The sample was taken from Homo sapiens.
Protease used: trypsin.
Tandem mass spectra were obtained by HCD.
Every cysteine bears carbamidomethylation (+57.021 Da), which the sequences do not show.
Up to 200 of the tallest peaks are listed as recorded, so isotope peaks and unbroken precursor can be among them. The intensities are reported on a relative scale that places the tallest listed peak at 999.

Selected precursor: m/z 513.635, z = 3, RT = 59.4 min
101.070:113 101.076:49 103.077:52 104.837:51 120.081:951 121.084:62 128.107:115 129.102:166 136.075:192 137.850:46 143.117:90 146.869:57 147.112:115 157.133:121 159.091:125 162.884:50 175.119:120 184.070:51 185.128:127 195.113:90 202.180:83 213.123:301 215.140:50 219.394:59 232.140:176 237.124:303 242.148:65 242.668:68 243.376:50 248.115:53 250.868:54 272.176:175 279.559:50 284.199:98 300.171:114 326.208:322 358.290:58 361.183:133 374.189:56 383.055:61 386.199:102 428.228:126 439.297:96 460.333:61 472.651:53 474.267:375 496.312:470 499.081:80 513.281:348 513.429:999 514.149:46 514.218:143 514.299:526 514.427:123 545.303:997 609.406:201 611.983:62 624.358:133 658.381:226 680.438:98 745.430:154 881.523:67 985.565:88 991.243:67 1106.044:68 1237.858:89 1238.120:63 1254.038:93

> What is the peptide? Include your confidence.
[+42.0106]-LGLLGLANSLAIEGR
Assignment confidence: very strong, 99%

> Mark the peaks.
128.107: a1
175.119: y1
185.128: a2
195.113: b2-H2O
213.123: b2
232.140: y2
242.148: internal GLA
284.199: internal GLL
326.208: b3
361.183: y3
439.297: b4
474.267: y4
496.312: b5
545.303: y5
609.406: b6
658.381: y6
680.438: b7
745.430: y7
881.523: b9

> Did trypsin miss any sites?
It has none.

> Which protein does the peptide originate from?
Peroxisomal multifunctional enzyme type 2 (HSD17B4, P51659), residues 169 to 183.

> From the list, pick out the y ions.
y1, y2, y3, y4, y5, y6 and y7.

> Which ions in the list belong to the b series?
b2, b3, b4, b5, b6, b7 and b9.